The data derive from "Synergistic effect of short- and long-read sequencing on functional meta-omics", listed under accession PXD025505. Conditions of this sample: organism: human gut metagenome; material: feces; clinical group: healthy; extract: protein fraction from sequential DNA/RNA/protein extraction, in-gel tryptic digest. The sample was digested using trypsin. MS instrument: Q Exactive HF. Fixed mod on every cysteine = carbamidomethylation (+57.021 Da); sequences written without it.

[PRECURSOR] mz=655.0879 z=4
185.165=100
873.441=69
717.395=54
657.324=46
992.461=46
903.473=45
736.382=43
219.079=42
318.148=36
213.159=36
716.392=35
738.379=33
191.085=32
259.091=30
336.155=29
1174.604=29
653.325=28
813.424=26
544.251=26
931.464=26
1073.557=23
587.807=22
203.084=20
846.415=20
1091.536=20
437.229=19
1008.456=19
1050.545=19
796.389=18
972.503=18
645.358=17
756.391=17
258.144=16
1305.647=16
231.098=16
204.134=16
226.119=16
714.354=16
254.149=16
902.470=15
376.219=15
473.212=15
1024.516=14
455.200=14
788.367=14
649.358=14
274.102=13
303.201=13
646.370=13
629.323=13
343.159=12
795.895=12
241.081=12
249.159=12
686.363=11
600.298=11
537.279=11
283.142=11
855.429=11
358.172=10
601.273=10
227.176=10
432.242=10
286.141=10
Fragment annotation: 185.165 a2, 213.159 b2, 258.144 y2-NH3, 274.102 int. TDG, 286.141 int. DGL, 343.159 int. LND, 358.172 int. NDK, 376.219 y3, 437.229 y8++, 537.279 y10++, 544.251 int. NDKW, 587.807 y11++, 649.358 y6, 653.325 y12++, 736.382 y7, 738.379 y14++, 795.895 y15++, 813.424 b7, 846.415 y16++, 855.429 y8-H2O, 873.441 y8, 931.464 y18++, 972.503 y9, 1024.516 y19++, 1073.557 y10, 1174.604 y11, 1305.647 y12
ID: VLNDKWGITDGLMTTVHSTTATQK, confident
Formula: C113H185N31O38S
Theoretical neutral mass: 2616.3218 Da
Mass error: +0.3 ppm
Bonds covered: 15 of 23
Measured neutral mass: 2616.322 Da
Order taken from the database: V1-L2, N3-K5, G11-L12, T19-A21, T22-K24